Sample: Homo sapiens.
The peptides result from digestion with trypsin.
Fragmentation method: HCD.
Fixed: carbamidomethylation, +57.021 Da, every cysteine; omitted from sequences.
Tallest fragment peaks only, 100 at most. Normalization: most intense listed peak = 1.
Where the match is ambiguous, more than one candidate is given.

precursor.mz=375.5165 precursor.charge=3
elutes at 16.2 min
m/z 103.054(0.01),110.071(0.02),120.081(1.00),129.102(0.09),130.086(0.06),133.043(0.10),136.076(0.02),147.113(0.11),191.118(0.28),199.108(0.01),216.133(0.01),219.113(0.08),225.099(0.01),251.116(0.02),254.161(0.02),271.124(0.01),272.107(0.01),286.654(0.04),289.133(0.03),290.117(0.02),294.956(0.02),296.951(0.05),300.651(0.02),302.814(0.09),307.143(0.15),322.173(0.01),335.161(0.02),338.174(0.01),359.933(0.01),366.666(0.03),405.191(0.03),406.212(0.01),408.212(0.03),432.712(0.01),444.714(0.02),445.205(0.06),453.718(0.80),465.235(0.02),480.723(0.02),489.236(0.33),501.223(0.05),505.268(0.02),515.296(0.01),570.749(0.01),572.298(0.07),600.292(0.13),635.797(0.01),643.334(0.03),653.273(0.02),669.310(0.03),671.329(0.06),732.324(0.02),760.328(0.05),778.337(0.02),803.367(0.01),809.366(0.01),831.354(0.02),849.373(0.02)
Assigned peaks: 147.11 (y1) | 307.14 (y2) | 406.21 (y3) | 653.27 (y5) | 405.19 (y6++) | 453.72 (y7++) | 302.81 (y7+++) | 489.24 (y8++) | 219.11 (b2) | 129.10 (y1-H2O) | 130.09 (y1-NH3) | 289.13 (y2-H2O) | 290.12 (y2-NH3) | 444.71 (y7-H2O++) | 445.21 (y7-NH3++) | 480.72 (y8-NH3++) | 191.12 (a2) | 254.16 (int PR) | 501.22 (int PRCS) | 600.29 (int PRCSV) | 120.08 (immonium F) | 133.04 (immonium C(cam))
Sequence: FAPRCSVCK
Estimated probability: 0.99
Mods: only the fixed ones; Formula: C47H77N15O13S2; Calculated mass: 1123.5267 Da; Mass error: +0.9 ppm; Cleavages seen: 7 of 8; Source protein: Lipoma-preferred partner (LPP, Q93052); Protein positions: 532-540; Precursor neutral mass: 1123.528 Da; Residues whose order the peaks leave open: C5-S6